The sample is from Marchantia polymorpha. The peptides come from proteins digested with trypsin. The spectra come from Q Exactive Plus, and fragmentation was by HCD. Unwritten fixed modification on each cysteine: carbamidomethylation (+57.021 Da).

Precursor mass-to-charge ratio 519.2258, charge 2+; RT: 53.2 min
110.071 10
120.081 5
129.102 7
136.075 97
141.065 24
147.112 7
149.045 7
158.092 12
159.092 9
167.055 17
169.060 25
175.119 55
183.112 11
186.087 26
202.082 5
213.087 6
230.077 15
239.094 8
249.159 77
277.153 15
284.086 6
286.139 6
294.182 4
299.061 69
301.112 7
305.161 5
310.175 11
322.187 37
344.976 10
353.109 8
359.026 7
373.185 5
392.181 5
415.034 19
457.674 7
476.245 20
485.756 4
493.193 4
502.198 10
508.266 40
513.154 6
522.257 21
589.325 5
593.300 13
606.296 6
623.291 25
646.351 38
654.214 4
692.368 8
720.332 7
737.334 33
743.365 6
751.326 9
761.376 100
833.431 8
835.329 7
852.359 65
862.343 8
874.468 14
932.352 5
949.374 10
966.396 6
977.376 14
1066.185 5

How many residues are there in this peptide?
The peptide has 8 residues.

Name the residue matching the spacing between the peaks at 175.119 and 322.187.
The gap amounts to 147.068; the matching residue is phenylalanine (F) at residue mass 147.068.

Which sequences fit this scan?
ANDNDWFR (0.99)

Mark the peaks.
120.081 imm F | 158.092 a2+ | 159.092 imm W | 169.060 b2-NH3+ | 175.119 y1+ | 186.087 b2+ | 284.086 b3-NH3+ | 301.112 b3+ | 305.161 y2-NH3+ | 322.187 y2+ | 508.266 y3+ | 513.154 b5-NH3+ | 623.291 y4+ | 737.334 y5+ | 835.329 y6-NH3+ | 852.359 y6+ | 949.374 y7-NH3+ | 966.396 y7+
Probably co-isolated: YLDGLTAER (2+, m/z 519.27): 277.153 b2+ | 392.181 b3+ | 476.245 y4+ | 589.325 y5+ | 646.351 y6+ | 761.376 y7+